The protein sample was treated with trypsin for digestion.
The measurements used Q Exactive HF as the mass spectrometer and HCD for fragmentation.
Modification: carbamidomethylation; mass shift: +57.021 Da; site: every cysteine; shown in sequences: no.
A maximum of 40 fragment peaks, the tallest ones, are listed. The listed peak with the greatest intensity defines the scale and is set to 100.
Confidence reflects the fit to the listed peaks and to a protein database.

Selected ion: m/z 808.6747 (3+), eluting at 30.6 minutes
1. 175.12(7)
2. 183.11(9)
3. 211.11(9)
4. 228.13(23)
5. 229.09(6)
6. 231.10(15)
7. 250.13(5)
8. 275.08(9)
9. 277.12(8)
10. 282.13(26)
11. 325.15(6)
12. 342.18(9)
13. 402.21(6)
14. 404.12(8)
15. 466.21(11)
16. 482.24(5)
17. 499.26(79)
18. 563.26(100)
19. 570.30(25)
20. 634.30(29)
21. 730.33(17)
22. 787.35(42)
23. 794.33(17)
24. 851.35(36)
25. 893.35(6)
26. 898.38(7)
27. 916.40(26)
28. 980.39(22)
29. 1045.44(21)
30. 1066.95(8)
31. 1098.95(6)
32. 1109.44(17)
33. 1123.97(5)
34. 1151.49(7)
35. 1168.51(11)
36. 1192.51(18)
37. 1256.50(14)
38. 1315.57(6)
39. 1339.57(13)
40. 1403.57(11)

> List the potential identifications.
#1 INNCEFDKFFEEGCAPGSM(ox)R (confidence 99%)

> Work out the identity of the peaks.
ion	m/z
y1	175.12
y4	466.21
y5	563.26
y5++	282.13
y6	634.30
y7	794.33
y8	851.35
y9	980.39
y10	1109.44
y11	1256.50
y12	1403.57
y18++	1098.95
b2	228.13
b3	342.18
b7	893.35
b9	1168.51
b10	1315.57
y4-CH4SO	402.21
y5-CH4SO	499.26
y5-CH4SO++	250.13
y6-CH4SO	570.30
y7-CH4SO	730.33
y8-CH4SO	787.35
y9-CH4SO	916.40
y10-CH4SO	1045.44
y11-CH4SO	1192.51
y12-CH4SO	1339.57
y18-CH4SO++	1066.95
b2-NH3	211.11
b3-NH3	325.15
b9-NH3	1151.49
internal NN	229.09
internal NC	275.08
internal EF	277.12
internal NCE	404.12

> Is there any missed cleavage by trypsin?
The count is 1, after K8.

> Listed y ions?
y1, y4, y5, y6, y7, y8, y9, y10, y11, y12 and y18.

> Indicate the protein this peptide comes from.
Serotransferrin (TF, A0A452RUE7, Ursus americanus), residues 498 to 517; it is shared, with other genes numbering 2.

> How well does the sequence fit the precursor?
The deviation from the calculated m/z of 808.6733 is +1.7 ppm.